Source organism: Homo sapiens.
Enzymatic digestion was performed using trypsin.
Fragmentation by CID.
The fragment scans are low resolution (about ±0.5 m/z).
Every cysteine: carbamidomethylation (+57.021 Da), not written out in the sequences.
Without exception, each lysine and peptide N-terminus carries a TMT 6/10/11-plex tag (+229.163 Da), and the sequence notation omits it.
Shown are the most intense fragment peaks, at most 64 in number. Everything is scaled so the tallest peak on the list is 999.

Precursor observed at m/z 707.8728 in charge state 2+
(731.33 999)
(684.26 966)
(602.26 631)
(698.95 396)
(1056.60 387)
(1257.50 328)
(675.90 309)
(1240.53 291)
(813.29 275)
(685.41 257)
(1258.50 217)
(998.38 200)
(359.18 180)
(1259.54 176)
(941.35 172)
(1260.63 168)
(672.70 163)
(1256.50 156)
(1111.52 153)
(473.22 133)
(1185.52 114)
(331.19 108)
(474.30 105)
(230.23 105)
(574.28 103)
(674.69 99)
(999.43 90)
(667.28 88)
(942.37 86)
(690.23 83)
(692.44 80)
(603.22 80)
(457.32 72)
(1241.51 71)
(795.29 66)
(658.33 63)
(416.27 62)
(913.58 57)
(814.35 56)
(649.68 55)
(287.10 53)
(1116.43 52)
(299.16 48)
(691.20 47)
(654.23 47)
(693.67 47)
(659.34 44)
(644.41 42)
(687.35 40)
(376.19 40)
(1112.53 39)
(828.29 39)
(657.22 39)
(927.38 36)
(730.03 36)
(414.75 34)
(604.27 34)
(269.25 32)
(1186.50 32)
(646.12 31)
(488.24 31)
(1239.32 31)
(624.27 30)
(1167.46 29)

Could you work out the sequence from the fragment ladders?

Taking the precursor at m/z 707.8728 with its charge of 2+, we get a neutral mass of 1413.731 Da.

y series from the C-terminal end, starting value H2O + H+ (19.018):
y(n) 684.26: +665.24 = a stretch that the mass alone does not identify
y(n) 813.29: +129.03 = E
y(n) 1056.60: +243.31 = a gap that may be D + Q, or E + N, or G + W, or R + S (this step gives no order)
From the final y ion to the whole peptide (MH+): 358.14 = E with the terminal +229.16

b ions read from the N-terminal end; the starting point is a proton (1.007):
b1 359.18: +358.17 = E with the terminal +229.16
b2 416.27: +57.09 = G
b3 473.22: +56.95 = G
b4 602.26: +129.04 = E
b5 731.33: +129.07 = E
b6 828.29: +96.96 = P
b7 941.35: +113.06 = L/I
b8 998.38: +57.03 = G
b9 1111.52: +113.14 = L/I
b10 1240.53: +129.01 = E
From the last b ion to the whole peptide (MH+, less water): 156.20 = R

Match: EGGEEPLGIER, calculated mass 1413.730 Da. The ladders do not distinguish L from I.

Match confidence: almost certain
Peak assignments: 684.26 [y6], 813.29 [y7 +E], 1056.60 [y10 +GGE], 359.18 [b1 +E], 416.27 [b2 +G], 473.22 [b3 +G], 602.26 [b4 +E], 731.33 [b5 +E], 828.29 [b6 +P], 941.35 [b7 +L], 998.38 [b8 +G], 1111.52 [b9 +I], 1240.53 [b10 +E], 287.10 [y2-17], 457.32 [y4-17], 667.28 [y6-17], 795.29 [y7-18], 331.19 [a1], 574.28 [a4], 698.95 [prec-18^2], 603.22 [b4+i], 685.41 [y6+i], 814.35 [y7+i], 1112.53 [b9+i], 1241.51 [b10+i]